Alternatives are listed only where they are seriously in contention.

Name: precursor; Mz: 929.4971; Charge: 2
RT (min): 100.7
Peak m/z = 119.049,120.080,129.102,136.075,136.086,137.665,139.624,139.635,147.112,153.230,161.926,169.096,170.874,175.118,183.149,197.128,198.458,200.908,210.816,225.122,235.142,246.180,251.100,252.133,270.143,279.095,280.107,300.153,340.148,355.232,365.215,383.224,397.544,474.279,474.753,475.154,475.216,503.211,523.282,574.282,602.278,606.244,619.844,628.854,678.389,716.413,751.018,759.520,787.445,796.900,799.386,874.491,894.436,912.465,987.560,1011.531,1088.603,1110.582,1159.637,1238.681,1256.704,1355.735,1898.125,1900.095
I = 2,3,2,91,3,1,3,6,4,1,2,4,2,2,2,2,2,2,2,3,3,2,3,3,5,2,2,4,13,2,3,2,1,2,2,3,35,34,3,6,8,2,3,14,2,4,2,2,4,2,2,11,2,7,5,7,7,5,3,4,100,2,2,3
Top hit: [-17.0265]-QLDYVPATISALEEVVK (almost certain)
PTMs: cyclisation to pyroglutamate on the N-terminus
Explained intensity: 80%
Bonds covered: 12 of 16
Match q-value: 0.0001
Precursor neutral mass: 1856.980 Da
Residues whose order the peaks leave open: Q1-L2, L12-V15
What each peak is: y1-H2O (129.102), imm Y (136.075), y1 (147.112), PA internal (169.096), a2 (197.128), b2 (225.122), y2 (246.180), DY-CO internal (251.100), PAT-H2O internal (252.133), PAT internal (270.143), DY internal (279.095), b3 (340.148), PATI internal (383.224), a4 (475.216), b4 (503.211), a5 (574.282), b5 (602.278), y12-H2O^2+ (619.844), y12^2+ (628.854), y13^2+ (678.389), y6 (716.413), y7 (787.445), y8 (874.491), y9 (987.560), y10 (1088.603), y11 (1159.637), y12-H2O (1238.681), y12 (1256.704)

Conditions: Organism(s): Marchantia polymorpha. Conditions of this sample: run type: fraction series; material: thallus with rhizoids; pooled conditions: Tak-1, Tak-2, Mpfer-1, Mpmri-1; extract: strong cation exchange fractionation; fraction: SCX fraction 7. Peptides were produced with trypsin as the protease. Fragmentation: HCD; instrument: Q Exactive Plus.